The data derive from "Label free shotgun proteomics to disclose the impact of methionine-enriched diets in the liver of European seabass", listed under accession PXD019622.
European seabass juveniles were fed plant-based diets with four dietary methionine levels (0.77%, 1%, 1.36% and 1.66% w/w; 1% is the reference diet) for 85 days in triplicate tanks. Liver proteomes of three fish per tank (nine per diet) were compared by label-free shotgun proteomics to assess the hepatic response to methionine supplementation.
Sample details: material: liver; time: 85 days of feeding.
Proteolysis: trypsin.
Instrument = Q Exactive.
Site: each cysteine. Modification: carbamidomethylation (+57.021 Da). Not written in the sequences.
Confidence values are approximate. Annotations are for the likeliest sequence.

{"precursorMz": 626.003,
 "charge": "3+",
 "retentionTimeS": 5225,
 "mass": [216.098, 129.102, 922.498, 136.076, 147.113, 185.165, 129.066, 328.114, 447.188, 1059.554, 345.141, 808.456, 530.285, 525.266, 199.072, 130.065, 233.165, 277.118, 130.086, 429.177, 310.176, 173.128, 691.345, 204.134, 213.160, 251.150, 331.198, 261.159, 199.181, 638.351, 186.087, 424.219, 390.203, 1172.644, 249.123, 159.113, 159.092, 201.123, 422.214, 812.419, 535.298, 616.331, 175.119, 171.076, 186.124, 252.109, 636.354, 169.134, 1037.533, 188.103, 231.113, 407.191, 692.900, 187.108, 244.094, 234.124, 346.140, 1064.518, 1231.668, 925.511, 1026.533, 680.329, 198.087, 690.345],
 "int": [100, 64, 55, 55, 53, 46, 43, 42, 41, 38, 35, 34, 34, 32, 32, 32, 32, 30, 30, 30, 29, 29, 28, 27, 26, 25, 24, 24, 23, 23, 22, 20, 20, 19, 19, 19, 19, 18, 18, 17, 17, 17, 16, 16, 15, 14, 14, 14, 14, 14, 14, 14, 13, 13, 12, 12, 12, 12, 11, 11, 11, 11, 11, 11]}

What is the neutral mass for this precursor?
(m/z − 1.00728) × 3 = 1874.987 Da.

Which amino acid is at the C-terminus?
Lysine, i.e. K.

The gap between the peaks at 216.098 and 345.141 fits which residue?
The residue matching the gap of 129.043 is glutamate (E), residue mass 129.043.

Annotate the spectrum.
b2+	216.098
y1-H2O+	129.102
y8+	922.498
Y immonium	136.076
y1+	147.113
int. IV-CO	185.165
b3-NH3+	328.114
y9+	1059.554
b3+	345.141
y7+	808.456
y9++	530.285
y4+	525.266
b2-NH3+	199.072
int. FI-CO	233.165
int. EF	277.118
y1-NH3+	130.086
y2+	310.176
int. IV	213.160
int. IH	251.150
int. FI	261.159
y5+	638.351
y3+	424.219
int. EFI	390.203
y10+	1172.644
int. EF-CO	249.123
int. IHNG	422.214
int. HN	252.109
y11++	636.354
a2+	188.103
y3-NH3+	407.191
y12++	692.900
int. NE	244.094
b2-H2O+	198.087

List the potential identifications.
TNEFIVIHNGIITNYK
Assignment confidence: 99%

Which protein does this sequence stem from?
glutamine--fructose-6-phosphate transaminase (isomerizing) (A0A8P4K3S6), residues 115 to 130; number of other genes with the same peptide: 5.

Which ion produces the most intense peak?
The identity of the m/z 216.098 peak is b2+: the first 2 residues (TN), charge 1+.